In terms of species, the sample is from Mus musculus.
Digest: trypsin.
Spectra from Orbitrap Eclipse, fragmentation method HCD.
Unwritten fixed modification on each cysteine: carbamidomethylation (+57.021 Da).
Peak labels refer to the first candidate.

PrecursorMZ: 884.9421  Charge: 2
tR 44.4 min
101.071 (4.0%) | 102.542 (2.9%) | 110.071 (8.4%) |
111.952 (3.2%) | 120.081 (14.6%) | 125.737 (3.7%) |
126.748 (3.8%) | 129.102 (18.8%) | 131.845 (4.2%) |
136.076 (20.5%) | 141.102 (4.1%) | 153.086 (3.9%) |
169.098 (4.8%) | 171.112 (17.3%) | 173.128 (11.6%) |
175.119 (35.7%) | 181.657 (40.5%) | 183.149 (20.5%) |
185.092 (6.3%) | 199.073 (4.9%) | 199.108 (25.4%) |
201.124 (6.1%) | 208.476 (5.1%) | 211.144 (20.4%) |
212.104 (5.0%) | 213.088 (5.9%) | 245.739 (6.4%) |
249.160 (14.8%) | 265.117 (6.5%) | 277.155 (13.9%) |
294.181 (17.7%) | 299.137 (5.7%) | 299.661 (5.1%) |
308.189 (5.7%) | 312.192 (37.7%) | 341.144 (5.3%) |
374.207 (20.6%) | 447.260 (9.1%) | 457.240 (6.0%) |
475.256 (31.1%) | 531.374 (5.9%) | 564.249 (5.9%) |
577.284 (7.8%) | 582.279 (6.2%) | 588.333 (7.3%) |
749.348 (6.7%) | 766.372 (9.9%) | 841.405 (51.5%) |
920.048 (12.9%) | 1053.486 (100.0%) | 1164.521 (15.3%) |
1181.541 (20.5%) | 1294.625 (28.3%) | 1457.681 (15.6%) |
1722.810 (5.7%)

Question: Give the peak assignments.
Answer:
175.119 y1
841.405 y7
1053.486 y9
1181.541 y10
1294.625 y11
1457.681 y12
199.108 b2
312.192 b3
475.256 b4
588.333 b5
1164.521 y10-NH3
294.181 b3-H2O
457.240 b4-H2O
171.112 a2
447.260 a4
173.128 int(SL-CO)
183.149 int(PI-CO)
185.092 int(PD-CO)
201.124 int(SL)
211.144 int(PI)
213.088 int(PD)
249.160 int(IY-CO)
265.117 int(TY)
277.155 int(IY)
341.144 int(QPD)
374.207 int(PIY)
101.071 imm Q
136.076 imm Y

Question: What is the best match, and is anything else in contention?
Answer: TPIYLQPDTYSSLDR
Certainty: secure
Could also be: -

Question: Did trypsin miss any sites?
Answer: No, none.